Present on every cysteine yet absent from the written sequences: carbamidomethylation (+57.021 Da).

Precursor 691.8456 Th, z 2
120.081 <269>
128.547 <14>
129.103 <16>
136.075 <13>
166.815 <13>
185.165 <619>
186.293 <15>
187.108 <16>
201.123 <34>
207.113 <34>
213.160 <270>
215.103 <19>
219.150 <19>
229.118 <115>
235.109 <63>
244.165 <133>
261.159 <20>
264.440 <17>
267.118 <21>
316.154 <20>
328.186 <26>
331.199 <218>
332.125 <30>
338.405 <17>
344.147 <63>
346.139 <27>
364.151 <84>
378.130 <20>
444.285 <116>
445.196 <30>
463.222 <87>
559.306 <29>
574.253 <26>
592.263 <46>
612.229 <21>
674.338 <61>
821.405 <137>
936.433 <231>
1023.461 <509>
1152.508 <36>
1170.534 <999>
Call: VIFSDFDDISPK
Match probability: 99%
Monoisotopic mass: 1381.6765 Da
Cleavages seen: 9 of 11
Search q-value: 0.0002
Organism: Trichoplusia ni
Observed mass: 1381.677 Da
Stretches of unproven order: V1-I2, P11-K12
Fragment ions: {"y10+": 1170.534, "a2+": 185.165, "y9+": 1023.461, "b2+": 213.160, "imm. F": 120.081, "y8+": 936.433, "y3+": 331.199, "y7+": 821.405, "y2+": 244.165, "y4+": 444.285, "DI internal": 229.118, "IFSD internal": 463.222, "FS internal": 235.109, "DDI internal": 344.147, "y6+": 674.338, "FS-CO internal": 207.113, "IS internal": 201.123, "y5+": 559.306, "DFD internal": 378.130, "IF internal": 261.159, "y1-H2O+": 129.103}

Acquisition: Species in the dataset: Spodoptera frugiperda and Trichoplusia ni. Sample conditions: strain: High Five; material: cells; extract: tryptic peptides, high pH reversed-phase prefractionated; method: MaxQuant Andromeda peak list, HCD FTMS. Enzyme used for proteolysis: trypsin. Note that fragments of known charge are reported as if singly charged.